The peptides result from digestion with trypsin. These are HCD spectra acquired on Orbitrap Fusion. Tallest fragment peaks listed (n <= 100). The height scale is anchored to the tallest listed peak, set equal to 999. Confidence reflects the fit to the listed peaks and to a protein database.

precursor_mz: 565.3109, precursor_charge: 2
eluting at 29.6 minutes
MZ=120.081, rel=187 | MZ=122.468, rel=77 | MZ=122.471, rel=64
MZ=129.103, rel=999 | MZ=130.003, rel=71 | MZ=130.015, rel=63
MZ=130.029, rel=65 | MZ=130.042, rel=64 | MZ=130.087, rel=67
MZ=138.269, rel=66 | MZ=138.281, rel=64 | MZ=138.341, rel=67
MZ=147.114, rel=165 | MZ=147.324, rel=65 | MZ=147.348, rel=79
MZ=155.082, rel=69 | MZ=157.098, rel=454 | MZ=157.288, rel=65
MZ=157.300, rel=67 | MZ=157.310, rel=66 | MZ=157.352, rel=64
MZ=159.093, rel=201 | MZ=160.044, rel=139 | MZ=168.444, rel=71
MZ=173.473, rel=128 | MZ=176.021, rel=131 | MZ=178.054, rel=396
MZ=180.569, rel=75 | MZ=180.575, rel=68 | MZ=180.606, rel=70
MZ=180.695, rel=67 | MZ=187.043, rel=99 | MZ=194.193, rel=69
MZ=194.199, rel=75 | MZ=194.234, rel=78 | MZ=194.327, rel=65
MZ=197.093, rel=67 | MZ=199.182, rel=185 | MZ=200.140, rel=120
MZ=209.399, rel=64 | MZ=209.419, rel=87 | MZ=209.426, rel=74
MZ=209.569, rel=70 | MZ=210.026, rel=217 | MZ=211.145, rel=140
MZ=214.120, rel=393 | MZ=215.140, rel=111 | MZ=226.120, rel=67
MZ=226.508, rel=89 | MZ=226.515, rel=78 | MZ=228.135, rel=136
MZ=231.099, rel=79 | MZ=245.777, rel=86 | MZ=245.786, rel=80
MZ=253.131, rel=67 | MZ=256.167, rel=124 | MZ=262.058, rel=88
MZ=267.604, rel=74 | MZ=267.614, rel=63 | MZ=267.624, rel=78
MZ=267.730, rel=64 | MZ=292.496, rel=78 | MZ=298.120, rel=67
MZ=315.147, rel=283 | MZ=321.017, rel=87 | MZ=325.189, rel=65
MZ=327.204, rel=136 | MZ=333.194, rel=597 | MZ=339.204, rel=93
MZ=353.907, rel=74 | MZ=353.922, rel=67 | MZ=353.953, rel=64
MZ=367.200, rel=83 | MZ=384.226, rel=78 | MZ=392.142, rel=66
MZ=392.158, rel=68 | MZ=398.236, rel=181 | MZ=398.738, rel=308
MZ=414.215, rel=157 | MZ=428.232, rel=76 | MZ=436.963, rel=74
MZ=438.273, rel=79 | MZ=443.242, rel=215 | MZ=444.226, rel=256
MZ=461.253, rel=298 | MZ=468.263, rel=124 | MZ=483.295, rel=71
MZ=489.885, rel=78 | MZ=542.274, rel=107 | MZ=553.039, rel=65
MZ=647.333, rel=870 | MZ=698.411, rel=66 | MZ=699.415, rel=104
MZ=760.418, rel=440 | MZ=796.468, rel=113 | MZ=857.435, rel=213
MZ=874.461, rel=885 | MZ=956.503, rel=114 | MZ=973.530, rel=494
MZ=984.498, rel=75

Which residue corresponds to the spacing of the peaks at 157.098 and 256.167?
Gap: 99.069 | Match: valine (V) | Residue mass: 99.068

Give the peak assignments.
129.103,a2+
130.087,y1-NH3+
147.114,y1+
157.098,b2+
159.093,imm. W
200.140,int NL-CO
214.120,int VN
228.135,int NL
256.167,b3+
315.147,int WQ
327.204,int VNL
333.194,y2+
414.215,int NLW
428.232,int LWQ
443.242,y3-H2O+
444.226,y3-NH3+
461.253,y3+
483.295,b5+
542.274,int NLWQ
647.333,y4+
760.418,y5+
857.435,y6-NH3+
874.461,y6+
956.503,y7-NH3+
973.530,y7+

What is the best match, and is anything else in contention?
GVVNLWQWK
Reliability: 99%
Could also be: none

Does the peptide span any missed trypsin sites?
Missed cleavages: none.

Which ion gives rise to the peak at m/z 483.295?
The peak at m/z 483.295 is assigned to b5+, which represents the first 5 residues (GVVNL), charge 1+.

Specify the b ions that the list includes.
b2, b3 and b5.

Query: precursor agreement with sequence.
Computed m/z 565.3113, giving -0.7 ppm error.